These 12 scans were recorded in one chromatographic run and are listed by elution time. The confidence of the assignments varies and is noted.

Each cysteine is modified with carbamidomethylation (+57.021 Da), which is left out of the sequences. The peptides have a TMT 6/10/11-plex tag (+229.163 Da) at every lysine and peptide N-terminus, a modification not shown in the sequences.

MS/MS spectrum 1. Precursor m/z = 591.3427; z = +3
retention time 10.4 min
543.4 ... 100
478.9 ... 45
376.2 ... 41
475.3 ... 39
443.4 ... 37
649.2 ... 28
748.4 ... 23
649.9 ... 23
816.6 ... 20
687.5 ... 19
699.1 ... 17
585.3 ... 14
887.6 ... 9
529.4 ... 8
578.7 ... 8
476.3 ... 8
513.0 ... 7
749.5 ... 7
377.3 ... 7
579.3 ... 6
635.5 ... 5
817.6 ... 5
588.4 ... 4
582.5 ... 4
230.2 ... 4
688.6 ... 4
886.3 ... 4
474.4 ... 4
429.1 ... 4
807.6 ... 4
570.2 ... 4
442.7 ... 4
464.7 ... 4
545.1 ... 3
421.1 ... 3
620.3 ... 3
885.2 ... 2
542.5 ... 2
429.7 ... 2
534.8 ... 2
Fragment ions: 376.2 [y1], 475.3 [y2], 588.4 [y3], 687.5 [y4], 816.6 [y5], 887.6 [y6], 513.0 [y7++], 620.3 [b4], 748.4 [b5], 443.4 [b6++], 478.9 [b7++], 543.4 [b8++], 649.2 [b10++], 699.1 [b11++], 585.3 [precursor-H2O+++], 377.3 [y1 isotope], 476.3 [y2 isotope], 688.6 [y4 isotope], 749.5 [b5 isotope], 817.6 [y5 isotope]
Interpretation: STMAQHAEVLVK - 99%

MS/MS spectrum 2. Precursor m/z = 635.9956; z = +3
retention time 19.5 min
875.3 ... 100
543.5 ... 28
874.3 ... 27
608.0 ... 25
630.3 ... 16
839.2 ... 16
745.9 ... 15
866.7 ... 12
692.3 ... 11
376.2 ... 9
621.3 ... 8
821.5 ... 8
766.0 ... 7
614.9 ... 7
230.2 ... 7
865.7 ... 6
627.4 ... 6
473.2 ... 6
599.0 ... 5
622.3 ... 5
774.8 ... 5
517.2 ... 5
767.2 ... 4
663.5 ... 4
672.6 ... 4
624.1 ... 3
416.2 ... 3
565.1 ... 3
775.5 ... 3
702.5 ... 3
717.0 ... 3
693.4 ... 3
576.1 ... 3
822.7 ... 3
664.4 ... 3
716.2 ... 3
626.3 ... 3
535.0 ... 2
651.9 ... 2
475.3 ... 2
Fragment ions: none
Interpretation: unidentified

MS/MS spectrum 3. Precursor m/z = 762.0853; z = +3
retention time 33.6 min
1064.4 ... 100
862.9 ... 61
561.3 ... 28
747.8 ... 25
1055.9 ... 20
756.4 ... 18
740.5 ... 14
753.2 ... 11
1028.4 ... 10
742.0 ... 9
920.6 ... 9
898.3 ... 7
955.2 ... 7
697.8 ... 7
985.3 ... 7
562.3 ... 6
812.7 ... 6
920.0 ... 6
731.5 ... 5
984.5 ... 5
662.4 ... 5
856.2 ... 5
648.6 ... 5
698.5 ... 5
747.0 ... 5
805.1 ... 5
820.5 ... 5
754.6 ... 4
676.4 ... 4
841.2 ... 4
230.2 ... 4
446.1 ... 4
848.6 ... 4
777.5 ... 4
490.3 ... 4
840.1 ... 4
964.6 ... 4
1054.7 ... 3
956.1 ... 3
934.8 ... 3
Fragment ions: none
Interpretation: unassigned

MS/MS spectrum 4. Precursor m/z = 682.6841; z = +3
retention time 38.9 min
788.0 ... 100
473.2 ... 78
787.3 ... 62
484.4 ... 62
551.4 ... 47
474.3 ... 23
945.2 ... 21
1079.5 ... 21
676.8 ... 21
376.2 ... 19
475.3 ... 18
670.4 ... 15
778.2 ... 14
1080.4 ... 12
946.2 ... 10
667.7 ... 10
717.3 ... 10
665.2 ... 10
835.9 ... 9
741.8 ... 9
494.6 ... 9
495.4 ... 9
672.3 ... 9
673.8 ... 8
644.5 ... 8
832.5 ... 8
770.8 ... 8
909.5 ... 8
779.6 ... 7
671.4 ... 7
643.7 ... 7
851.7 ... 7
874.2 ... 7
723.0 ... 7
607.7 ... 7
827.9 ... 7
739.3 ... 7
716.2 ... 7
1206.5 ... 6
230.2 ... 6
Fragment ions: 376.2 [y1], 473.2 [y2], 832.5 [y5], 551.4 [b7++], 607.7 [b8++], 787.3 [b11++], 835.9 [b12++], 717.3 [y4-H2O], 778.2 [b11-H2O++], 676.8 [precursor-H2O+++], 474.3 [y2 isotope]
Interpretation: YCNSLPDIPFDPK, carrying a sodium ion in place of a proton (+21.982 Da) at an undetermined site - 90%

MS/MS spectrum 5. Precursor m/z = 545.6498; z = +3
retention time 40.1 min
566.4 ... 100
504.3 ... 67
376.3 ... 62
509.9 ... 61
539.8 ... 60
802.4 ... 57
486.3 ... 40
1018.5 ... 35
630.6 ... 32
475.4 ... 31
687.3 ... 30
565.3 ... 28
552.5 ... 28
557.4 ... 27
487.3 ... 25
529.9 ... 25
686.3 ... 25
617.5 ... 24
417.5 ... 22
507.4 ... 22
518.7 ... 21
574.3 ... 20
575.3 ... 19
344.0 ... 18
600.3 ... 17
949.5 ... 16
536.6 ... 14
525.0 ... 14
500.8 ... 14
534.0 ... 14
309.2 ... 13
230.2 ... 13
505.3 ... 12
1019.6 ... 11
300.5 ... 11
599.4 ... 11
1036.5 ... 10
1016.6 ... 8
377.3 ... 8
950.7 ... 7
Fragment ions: 376.3 [y1], 504.3 [y2], 617.5 [y3], 309.2 [y3++], 686.3 [y4], 417.5 [y5++], 574.3 [b3], 687.3 [b4], 802.4 [b5], 949.5 [b6], 475.4 [b6++], 1018.5 [b7], 509.9 [b7++], 566.4 [b8++], 630.6 [b9++], 486.3 [y2-H2O], 599.4 [y3-H2O], 600.3 [y3-NH3], 500.8 [b7-H2O++], 539.8 [precursor-H2O+++], 377.3 [y1 isotope], 505.3 [y2 isotope], 1019.6 [b7 isotope]
Interpretation: IACLDFS[Dehydrated]LQK - 90%

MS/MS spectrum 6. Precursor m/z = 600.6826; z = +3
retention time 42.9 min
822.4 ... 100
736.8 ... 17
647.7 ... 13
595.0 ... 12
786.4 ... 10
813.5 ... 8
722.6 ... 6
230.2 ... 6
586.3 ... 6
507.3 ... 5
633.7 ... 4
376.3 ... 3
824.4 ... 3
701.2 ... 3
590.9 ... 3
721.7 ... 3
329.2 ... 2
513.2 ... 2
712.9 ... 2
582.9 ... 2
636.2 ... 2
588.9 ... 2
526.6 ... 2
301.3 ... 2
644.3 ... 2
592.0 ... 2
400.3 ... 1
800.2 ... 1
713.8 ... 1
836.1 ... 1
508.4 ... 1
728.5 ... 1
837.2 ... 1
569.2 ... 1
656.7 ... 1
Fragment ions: 376.3 [y1], 507.3 [y2], 701.2 [y10++], 736.8 [y11++], 329.2 [b1], 513.2 [b3], 647.7 [b10++], 712.9 [b11++], 824.4 [b6-NH3], 813.5 [a6], 595.0 [precursor-H2O+++], 508.4 [y2 isotope]
Interpretation: VALSQLTSLEMK with a sodium ion in place of a proton (+21.982 Da) (unlocalised) - 90%

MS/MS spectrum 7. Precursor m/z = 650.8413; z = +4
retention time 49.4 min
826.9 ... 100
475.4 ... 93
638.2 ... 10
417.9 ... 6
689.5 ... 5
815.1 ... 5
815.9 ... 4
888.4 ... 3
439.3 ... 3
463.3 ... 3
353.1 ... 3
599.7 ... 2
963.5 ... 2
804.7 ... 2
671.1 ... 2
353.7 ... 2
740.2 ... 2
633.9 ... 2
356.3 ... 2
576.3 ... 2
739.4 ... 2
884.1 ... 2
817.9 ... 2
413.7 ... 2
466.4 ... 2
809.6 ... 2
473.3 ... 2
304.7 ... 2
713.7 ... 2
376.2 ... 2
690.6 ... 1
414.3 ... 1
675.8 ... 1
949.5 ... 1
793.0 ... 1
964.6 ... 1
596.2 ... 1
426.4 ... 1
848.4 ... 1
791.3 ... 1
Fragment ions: 463.3 [y2], 689.5 [y4], 826.9 [y12++], 417.9 [b5++], 475.4 [b6++], 638.2 [b14+++], 690.6 [y4 isotope]
Interpretation: FGRDEDPVCLQLDDILSK plus a sodium ion in place of a proton (+21.982 Da), site not determined - 40%; something else - 60%

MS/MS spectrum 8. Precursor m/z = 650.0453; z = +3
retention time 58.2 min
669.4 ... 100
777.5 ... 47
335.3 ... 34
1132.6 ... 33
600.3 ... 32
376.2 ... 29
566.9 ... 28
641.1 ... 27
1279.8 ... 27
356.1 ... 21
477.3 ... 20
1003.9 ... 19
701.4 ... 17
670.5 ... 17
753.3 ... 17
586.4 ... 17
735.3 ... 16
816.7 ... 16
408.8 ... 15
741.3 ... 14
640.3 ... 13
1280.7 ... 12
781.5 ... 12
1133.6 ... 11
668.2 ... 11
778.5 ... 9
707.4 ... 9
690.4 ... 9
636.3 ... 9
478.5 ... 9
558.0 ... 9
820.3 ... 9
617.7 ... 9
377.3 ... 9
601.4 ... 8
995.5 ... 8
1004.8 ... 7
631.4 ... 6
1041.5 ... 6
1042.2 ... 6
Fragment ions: 376.2 [y1], 669.4 [y4], 335.3 [y4++], 816.7 [y5], 408.8 [y5++], 586.4 [y8++], 690.4 [b4], 777.5 [b5], 1132.6 [b8], 566.9 [b8++], 1279.8 [b9], 640.3 [b9++], 558.0 [b8-H2O++], 631.4 [b9-H2O++], 377.3 [y1 isotope], 670.5 [y4 isotope], 778.5 [b5 isotope], 1133.6 [b8 isotope], 1280.7 [b9 isotope]
Interpretation: LLSFSPEEFPT[Dehydrated]LK - 85%; something else - 15%

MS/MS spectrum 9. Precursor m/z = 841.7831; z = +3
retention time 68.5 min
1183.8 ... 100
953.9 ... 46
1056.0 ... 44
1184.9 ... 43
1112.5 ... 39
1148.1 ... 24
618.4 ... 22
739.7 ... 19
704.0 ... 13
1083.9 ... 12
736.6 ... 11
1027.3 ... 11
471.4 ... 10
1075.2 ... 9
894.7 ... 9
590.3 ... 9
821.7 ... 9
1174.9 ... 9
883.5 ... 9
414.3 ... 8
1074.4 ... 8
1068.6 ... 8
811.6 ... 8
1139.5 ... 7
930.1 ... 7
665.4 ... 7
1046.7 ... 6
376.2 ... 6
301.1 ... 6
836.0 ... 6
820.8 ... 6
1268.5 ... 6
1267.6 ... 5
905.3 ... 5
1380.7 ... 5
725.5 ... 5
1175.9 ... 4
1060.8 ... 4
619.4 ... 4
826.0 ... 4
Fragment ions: none
Interpretation: no confident match

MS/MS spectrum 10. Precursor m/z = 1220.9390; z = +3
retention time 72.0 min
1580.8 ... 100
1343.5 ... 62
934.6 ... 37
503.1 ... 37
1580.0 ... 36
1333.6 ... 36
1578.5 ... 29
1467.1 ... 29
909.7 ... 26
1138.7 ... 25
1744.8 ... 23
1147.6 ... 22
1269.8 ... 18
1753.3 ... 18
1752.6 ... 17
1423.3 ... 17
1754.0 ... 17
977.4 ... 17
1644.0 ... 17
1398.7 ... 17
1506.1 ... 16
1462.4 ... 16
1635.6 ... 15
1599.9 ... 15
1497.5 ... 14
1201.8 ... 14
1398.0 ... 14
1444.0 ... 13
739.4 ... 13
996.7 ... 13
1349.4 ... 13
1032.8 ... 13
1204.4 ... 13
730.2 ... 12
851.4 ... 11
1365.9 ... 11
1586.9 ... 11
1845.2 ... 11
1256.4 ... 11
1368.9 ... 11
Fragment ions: 739.4 [y4], 1368.9 [y9], 1497.5 [y10], 1201.8 [y18++], 1580.0 [y25++], 503.1 [b3], 730.2 [b5], 977.4 [b7], 1398.0 [b23++], 1586.9 [b26++], 1333.6 [b22++ or y21-H2O++]
Interpretation: SADNLSCPSPLNVMEPVTELMQEQSYLK, carrying a sodium ion in place of a proton (+21.982 Da) at an undetermined site - 40%; something else - 60%

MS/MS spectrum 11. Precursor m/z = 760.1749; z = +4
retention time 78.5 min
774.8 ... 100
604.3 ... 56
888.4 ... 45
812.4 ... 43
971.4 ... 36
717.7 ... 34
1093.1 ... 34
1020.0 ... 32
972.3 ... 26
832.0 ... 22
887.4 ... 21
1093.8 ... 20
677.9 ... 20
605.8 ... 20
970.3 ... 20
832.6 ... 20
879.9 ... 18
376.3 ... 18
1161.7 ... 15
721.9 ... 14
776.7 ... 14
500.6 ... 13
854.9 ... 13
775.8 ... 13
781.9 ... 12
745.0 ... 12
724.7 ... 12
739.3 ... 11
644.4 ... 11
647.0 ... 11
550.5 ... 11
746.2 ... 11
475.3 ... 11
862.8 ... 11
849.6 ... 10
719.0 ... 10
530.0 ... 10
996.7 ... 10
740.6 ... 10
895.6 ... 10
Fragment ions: 376.3 [y1], 475.3 [y2], 604.3 [y3], 717.7 [y4], 724.7 [y10++], 832.0 [y12++], 888.4 [y13++], 970.3 [y14++], 1020.0 [y15++], 644.4 [b4], 887.4 [b6], 739.3 [b11++], 971.4 [b15++], 1093.1 [b17++]
Interpretation: AVLMENIVYLTNSLELEHIEVK with a sodium ion in place of a proton (+21.982 Da); the site is not settled - 90%

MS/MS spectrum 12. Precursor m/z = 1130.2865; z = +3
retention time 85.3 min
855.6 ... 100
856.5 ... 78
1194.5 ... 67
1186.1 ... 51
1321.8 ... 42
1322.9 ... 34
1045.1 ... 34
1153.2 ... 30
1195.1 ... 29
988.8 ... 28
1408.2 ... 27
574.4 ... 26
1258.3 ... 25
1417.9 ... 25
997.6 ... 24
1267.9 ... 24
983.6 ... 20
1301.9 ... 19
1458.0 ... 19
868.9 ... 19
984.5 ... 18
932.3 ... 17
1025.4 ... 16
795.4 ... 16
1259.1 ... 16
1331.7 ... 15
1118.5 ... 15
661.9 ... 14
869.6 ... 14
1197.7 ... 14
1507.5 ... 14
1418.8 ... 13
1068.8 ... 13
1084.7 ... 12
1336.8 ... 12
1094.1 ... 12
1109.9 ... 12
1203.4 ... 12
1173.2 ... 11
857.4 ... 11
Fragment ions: 574.4 [y3], 855.6 [y6], 983.6 [y7], 1084.7 [y8], 1186.1 [y9], 869.6 [b6], 997.6 [b7], 1068.8 [b8], 1197.7 [b9], 1417.9 [b11], 1203.4 [b19++], 1408.2 [b23++], 1194.5 [b19-H2O++], 1258.3 [b20-H2O++], 1418.8 [b11 isotope]
Interpretation: AQVIDLQAEGYWEELLDTTQPAIVVK selected as M+1 - 30%; something else - 70%

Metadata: Species of origin: Homo sapiens. Experimental condition: material: cell line lysate. The peptides come from proteins digested with trypsin. Which instrument and fragmentation? Orbitrap Fusion and CID. Fragments were measured at unit resolution, so match them within 0.5 m/z.